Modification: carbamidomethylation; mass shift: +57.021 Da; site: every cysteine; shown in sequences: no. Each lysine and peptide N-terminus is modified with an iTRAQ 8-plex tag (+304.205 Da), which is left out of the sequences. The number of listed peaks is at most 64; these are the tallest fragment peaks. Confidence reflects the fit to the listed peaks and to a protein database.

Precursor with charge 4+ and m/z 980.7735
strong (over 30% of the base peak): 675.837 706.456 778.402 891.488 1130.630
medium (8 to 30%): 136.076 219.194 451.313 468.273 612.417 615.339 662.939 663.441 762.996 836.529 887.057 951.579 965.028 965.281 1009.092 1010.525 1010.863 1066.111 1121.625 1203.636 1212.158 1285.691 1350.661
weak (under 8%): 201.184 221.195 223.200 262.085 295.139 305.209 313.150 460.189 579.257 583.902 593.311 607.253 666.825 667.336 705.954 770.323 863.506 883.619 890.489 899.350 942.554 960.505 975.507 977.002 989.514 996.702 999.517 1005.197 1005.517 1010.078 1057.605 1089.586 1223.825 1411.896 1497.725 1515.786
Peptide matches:
#1 YFYLPTNM(ox)FYENDETFISTGGLIKK (prob. 99%)
Modified residues: oxidation on M8
Molecular formula: C162[13C]21H275N38[15N]3O51S
Monoisotopic mass: 3919.0522 Da
Share of listed intensity explained: 76%
Bond coverage: 22 of 24
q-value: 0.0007
Neutral mass: 3919.065 Da
Residues the ladder does not order: P5-T6, G21-L22
Peak assignments: 451.313 (y1); 883.619 (y2); 996.702 (y3); 583.902 (y5^2+); 1223.825 (y6); 612.417 (y6^2+); 662.939 (y7^2+); 1411.896 (y8); 706.456 (y8^2+); 762.996 (y9^2+); 836.529 (y10^2+); 887.057 (y11^2+); 951.579 (y12^2+); 1009.092 (y13^2+); 1066.111 (y14^2+); 1130.630 (y15^2+); 1212.158 (y16^2+); 1285.691 (y17^2+); 1010.525 (y21^3+); 468.273 (b1); 615.339 (b2); 778.402 (b3); 891.488 (b4); 1089.586 (b6); 1203.636 (b7); 1350.661 (b8); 1497.725 (b9); 942.554 (y12-H2O^2+); 1057.605 (y14-NH3^2+); 1121.625 (y15-H2O^2+); 262.085 (internal NM(ox)); 295.139 (internal PTN-H2O); 313.150 (internal PTN); 607.253 (internal PTNM(ox)F); 136.076 (Imm-Y); 305.209 (cleaved tag); 663.441 (y7^2+ iso1); 1010.863 (y21^3+ iso1)

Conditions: Sample organism: Phaeodactylum tricornutum. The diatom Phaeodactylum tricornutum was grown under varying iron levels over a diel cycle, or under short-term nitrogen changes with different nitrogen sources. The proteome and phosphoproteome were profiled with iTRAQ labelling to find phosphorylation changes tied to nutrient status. Sample details: material: cells. Peptides were produced with trypsin as the protease. Instrument = LTQ Orbitrap Velos.